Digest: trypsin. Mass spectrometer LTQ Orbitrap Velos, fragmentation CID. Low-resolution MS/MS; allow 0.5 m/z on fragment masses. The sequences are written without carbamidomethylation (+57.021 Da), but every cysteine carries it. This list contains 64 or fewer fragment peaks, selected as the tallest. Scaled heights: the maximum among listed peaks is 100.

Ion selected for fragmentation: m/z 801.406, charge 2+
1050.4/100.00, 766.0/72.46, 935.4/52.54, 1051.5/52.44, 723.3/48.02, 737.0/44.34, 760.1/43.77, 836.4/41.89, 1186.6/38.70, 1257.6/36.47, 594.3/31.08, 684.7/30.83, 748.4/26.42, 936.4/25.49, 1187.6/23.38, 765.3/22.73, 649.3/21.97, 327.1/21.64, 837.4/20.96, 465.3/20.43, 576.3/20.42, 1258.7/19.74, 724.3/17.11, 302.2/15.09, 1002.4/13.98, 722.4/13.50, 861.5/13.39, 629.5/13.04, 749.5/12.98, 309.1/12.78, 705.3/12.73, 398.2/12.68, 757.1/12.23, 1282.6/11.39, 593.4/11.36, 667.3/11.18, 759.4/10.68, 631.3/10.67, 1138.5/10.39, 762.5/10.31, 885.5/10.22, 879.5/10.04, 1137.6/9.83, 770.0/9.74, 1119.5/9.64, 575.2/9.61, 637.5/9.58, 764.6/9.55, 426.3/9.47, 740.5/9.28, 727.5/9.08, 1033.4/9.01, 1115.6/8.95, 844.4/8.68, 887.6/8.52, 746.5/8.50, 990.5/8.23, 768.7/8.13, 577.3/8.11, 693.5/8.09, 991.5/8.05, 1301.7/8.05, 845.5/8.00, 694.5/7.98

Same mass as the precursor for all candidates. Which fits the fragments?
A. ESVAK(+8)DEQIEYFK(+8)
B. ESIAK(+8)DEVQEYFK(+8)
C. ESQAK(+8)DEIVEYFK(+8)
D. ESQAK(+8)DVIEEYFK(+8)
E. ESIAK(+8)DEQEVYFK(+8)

The answer is D. Ion types: b and y; matched: 7 for A, 9 for B, 15 for C, 17 for D and 7 for E.

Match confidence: very high, 99%
Fragment ions: 302.2: y2+; 465.3: y3+; 594.3: y4+; 723.3: y5+; 836.4: y6+; 935.4: y7+; 1050.4: y8+; 1186.6: y9+; 1257.6: y10+; 629.5: y10++; 693.5: y11++; 737.0: y12++; 667.3: b6+; 879.5: b8+; 1137.6: b10+; 705.3: y5-H2O+; 327.1: b3-H2O+; 398.2: b4-H2O+; 649.3: b6-H2O+; 748.4: b7-H2O+; 990.5: b9-H2O+; 1119.5: b10-H2O+; 1282.6: b11-H2O+; 724.3: y5+ M+1; 749.5: b7-H2O+ M+1; 837.4: y6+ M+1; 936.4: y7+ M+1; 1051.5: y8+ M+1; 1187.6: y9+ M+1; 1258.7: y10+ M+1